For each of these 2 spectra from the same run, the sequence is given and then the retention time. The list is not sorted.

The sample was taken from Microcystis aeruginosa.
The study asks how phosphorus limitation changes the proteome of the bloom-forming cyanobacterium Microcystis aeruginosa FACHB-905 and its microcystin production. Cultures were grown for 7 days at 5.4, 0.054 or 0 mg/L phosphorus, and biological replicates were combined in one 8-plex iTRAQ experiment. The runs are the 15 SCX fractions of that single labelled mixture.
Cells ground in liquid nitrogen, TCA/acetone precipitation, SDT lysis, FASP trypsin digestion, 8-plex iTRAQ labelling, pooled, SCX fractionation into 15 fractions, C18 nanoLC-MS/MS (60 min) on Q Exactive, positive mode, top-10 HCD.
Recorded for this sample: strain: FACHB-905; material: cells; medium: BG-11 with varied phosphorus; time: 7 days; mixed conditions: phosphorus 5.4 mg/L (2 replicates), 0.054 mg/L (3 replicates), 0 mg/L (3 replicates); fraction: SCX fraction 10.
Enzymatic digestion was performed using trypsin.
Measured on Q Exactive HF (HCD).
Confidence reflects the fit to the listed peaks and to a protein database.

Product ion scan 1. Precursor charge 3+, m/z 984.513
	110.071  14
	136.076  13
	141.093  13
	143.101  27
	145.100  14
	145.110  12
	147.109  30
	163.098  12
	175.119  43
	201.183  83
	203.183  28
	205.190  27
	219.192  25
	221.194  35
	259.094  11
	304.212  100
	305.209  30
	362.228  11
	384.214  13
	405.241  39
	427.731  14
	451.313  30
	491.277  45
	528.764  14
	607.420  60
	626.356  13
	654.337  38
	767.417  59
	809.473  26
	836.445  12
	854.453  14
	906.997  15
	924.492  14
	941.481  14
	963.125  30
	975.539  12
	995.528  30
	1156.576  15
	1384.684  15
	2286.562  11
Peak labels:
175.12 y1
607.42 y2
304.21 y2^2
809.47 y4
405.24 y4^2
924.49 y5
995.53 y6
362.23 b1
491.28 b2
654.34 b3
767.42 b4
854.45 b5
941.48 b6
1156.58 b8
1384.68 b10
836.45 b5-H2O
136.08 imm(Y)
305.21 whole tag
Best match: (itraq8)-GEYLSSSQLDALSAMVADSN(deam)K(itraq8)R, 0.99
Eluted at 47.1 min

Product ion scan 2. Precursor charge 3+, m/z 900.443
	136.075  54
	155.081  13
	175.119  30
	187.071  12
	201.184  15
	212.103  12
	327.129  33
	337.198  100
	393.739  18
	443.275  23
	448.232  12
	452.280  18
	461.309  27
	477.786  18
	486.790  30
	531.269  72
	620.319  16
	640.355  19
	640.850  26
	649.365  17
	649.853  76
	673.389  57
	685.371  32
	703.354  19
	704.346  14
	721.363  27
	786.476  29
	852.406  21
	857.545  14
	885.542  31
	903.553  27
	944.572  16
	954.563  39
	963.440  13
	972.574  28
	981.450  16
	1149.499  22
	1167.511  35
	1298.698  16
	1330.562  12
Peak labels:
175.12 y1
448.23 y3
620.32 y5
721.36 y6
852.41 y7
981.45 y8
1167.51 y10
1330.56 y11
461.31 b1
673.39 b3
337.20 b3^2
786.48 b4
393.74 b4^2
885.54 b5
443.28 b5^2
972.57 b6
486.79 b6^2
1298.70 b10
649.85 b10^2
685.37 b11^2
531.27 y4-H2O
703.35 y6-H2O
963.44 y8-H2O
1149.50 y10-H2O
954.56 b6-H2O
477.79 b6-H2O^2
640.85 b10-H2O^2
857.55 a5
155.08 internal PG
187.07 internal N(deam)A
212.10 internal PGG
327.13 internal PGGN(deam)
136.08 imm(Y)
Best match: (itraq8)-RPDIVSPGGN(deam)AYGEEMTATC(cam)LR, 0.95
Eluted at 27.0 min